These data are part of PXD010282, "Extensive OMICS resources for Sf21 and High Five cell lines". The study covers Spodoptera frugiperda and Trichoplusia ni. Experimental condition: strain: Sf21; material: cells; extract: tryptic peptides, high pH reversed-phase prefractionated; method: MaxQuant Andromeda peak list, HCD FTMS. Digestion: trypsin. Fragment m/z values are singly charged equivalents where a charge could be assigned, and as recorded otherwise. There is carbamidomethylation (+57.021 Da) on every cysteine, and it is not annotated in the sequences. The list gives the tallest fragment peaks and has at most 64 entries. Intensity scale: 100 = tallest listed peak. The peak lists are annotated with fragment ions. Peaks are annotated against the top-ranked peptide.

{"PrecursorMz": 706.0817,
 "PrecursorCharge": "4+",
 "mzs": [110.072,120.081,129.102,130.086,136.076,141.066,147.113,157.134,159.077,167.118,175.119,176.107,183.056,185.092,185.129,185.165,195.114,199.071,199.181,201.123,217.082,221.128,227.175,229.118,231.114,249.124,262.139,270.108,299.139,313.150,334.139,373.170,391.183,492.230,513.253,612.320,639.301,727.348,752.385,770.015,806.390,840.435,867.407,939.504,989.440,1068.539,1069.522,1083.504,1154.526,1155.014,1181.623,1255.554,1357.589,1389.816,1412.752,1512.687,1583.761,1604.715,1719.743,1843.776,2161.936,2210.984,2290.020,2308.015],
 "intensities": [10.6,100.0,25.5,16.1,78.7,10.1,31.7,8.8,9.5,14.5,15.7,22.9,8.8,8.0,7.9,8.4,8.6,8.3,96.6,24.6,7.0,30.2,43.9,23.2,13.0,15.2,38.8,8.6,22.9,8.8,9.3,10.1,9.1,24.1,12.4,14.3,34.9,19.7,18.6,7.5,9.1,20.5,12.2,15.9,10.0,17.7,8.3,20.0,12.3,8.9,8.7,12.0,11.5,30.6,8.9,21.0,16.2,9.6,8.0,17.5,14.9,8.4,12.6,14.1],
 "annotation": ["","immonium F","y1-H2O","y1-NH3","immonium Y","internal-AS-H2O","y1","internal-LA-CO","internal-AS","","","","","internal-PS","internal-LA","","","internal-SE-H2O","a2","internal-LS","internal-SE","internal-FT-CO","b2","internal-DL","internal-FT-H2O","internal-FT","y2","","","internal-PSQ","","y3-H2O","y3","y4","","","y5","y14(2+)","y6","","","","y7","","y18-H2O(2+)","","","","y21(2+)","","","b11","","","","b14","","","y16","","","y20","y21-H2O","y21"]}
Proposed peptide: ILASEPSQYLDLSGVAASNDLFTEDK with a calcium ion in place of two protons (+37.947 Da); the site is not settled
Estimated probability: 90%
Source protein: UDP-glucose:glycoprotein glucosyltransferase (LOC118262403, A0A9R0CUB4); Neutral mass: 2820.298 Da